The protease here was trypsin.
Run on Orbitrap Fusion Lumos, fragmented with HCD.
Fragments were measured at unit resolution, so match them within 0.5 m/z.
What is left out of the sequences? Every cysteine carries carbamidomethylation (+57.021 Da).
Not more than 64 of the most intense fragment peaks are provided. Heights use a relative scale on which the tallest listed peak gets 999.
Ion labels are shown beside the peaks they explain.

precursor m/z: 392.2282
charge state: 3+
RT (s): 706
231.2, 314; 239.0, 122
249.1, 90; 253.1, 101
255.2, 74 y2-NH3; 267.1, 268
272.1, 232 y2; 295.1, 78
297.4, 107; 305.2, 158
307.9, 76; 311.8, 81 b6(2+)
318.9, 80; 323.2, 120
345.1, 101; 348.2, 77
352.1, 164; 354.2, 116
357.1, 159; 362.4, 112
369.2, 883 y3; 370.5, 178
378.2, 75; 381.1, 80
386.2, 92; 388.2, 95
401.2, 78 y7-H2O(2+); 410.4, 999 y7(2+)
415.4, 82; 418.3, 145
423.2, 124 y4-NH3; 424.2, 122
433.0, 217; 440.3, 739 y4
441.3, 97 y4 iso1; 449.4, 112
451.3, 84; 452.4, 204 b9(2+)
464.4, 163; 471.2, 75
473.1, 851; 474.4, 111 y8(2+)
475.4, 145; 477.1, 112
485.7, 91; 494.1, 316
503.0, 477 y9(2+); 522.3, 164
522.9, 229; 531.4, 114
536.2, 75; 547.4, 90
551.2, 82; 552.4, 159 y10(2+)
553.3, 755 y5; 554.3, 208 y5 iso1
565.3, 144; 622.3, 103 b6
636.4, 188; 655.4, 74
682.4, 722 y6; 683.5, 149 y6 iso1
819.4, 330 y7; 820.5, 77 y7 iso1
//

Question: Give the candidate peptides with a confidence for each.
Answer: AVGKHELAPPR [99%]

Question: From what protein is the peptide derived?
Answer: Probable ATP synthase subunit g 1, mitochondrial (asg-1, P90921), residues 36 to 46; number of other genes with the same peptide: 1.

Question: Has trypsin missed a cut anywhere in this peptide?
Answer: Cleavage was missed after K4, for a total of 1.

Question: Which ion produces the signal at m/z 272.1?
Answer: The peak at m/z 272.1 belongs to y2, i.e. the last 2 residues (PR), charge 1+.